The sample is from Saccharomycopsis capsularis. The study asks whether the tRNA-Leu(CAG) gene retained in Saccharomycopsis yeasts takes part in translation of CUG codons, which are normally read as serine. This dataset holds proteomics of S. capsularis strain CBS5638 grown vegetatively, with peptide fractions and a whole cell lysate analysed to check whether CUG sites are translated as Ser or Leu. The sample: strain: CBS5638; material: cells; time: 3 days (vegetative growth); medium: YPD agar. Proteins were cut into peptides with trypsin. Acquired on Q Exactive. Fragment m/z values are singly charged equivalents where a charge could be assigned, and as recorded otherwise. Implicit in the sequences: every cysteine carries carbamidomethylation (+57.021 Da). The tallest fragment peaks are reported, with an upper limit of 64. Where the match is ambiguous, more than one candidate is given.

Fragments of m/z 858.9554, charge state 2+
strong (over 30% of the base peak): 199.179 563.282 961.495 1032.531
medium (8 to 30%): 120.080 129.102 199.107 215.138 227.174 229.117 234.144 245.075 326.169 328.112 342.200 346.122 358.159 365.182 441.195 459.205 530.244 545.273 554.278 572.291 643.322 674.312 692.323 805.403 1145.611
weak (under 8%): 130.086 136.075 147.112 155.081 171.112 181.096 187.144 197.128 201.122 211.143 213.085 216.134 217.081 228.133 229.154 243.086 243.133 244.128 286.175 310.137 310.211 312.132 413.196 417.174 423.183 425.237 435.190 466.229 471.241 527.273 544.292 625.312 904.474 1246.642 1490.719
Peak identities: none made
What it could be: no peptide assigned
Measured neutral mass: 1715.896 Da